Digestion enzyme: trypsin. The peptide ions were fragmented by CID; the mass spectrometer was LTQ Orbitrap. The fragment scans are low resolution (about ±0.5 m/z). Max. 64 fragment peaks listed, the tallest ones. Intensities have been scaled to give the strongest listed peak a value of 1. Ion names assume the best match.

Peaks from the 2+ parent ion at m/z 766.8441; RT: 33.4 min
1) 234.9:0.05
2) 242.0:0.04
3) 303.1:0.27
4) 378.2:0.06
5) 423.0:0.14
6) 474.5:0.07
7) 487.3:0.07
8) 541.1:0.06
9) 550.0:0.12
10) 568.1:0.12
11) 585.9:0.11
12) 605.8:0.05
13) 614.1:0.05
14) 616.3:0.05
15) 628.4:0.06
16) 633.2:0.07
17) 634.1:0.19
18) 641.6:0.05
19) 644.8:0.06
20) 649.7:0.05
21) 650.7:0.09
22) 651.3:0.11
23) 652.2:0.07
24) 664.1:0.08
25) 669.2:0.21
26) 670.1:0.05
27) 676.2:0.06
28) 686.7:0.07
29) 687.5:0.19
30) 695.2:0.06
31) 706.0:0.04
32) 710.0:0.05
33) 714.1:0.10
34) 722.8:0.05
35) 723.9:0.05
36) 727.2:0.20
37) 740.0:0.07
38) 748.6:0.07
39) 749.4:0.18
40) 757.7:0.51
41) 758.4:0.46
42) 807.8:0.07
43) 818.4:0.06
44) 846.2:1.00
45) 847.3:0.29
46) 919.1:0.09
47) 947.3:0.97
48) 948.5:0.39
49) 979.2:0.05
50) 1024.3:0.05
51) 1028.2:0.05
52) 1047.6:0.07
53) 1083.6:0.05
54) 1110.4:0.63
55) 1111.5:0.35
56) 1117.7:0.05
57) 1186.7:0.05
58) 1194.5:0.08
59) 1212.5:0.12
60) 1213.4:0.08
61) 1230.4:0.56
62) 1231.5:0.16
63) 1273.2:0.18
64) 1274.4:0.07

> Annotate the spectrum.
242.0: b3-18
303.1: y2
423.0: b4
568.1: b5-18
585.9: b5
616.3: y5-18
634.1: y5
669.2: b6-18
670.1: b6-18+i
714.1: y12-18^2
749.4: y6
757.7: parent-18^2
846.2: y7
847.3: y7+i
947.3: y8
948.5: y8+i
1028.2: b9-18
1110.4: y9
1111.5: y9+i
1212.5: b11-18
1213.4: b11-18+i
1230.4: b11
1231.5: b11+i
1273.2: y10
1274.4: y10+i

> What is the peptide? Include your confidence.
  STAYYTPS[+27.9949]FAIHM[+15.9949] [0.90]

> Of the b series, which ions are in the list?
b4, b5 and b11.